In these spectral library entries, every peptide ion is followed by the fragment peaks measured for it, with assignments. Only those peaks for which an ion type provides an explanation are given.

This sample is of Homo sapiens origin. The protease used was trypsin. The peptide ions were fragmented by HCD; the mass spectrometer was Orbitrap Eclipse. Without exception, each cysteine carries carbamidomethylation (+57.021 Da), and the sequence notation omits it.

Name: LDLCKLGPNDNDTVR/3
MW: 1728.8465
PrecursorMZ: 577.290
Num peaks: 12
201.12 232 a2
229.12 288 b2
604.30 999 y5
614.82 320 y11++
694.84 647 y12++
751.38 398 y13++
800.38 240 y14-NH3++
808.89 404 y14++
930.43 245 y8
987.45 934 y9
1100.54 391 y10
1126.55 324 b10
Probability correct: 0.99